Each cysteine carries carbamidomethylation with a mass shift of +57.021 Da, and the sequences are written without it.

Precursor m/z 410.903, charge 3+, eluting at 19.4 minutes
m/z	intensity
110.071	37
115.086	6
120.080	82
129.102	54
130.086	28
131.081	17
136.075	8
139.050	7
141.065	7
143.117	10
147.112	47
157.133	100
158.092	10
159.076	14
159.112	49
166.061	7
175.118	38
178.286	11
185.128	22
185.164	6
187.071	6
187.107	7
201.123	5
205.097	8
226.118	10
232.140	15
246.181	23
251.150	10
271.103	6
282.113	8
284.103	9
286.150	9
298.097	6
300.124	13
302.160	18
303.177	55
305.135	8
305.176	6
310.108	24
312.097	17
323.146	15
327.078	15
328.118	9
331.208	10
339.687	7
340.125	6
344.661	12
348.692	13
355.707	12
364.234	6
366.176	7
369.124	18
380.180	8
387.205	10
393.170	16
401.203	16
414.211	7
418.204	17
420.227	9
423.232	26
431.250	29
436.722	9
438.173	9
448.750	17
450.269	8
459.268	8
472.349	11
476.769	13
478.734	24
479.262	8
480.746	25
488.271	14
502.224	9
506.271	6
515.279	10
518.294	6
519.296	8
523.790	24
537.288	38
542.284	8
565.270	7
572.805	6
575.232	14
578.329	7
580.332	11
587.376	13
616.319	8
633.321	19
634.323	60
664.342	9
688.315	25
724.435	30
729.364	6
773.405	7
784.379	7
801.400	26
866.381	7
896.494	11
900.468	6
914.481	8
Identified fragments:
- 147.112: y1
- 246.181: y2
- 472.349: y4
- 587.376: y5
- 724.435: y6
- 431.250: y7 2+
- 488.271: y8 2+
- 523.790: y9 2+
- 580.332: y10 2+
- 185.128: b2
- 380.180: b7 2+
- 436.722: b8 2+
- 129.102: y1-H2O
- 130.086: y1-NH3
- 479.262: y8-H2O 2+
- 515.279: y9-NH3 2+
- 157.133: a2
- 323.146: int(ANH)
- 366.176: int(HDL)
- 110.071: immonium H
Rank 1: ALANHHDLLVK - confident, 99%
Explained intensity: 31%
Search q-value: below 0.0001
Species: Homo sapiens

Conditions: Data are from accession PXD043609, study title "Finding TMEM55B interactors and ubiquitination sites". The specimen is from Homo sapiens. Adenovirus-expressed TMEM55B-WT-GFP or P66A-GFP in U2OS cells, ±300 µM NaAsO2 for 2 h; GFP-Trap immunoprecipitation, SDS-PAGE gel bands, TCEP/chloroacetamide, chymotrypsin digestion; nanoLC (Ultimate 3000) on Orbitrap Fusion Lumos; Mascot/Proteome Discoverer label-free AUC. The sample: strain: U2OS; material: cells; genotype: overexpression of TMEM55B-GFP; extract: GFP immunoprecipitation, gel bands. Spectra were acquired by HCD fragmentation; the instrument was Orbitrap Fusion Lumos.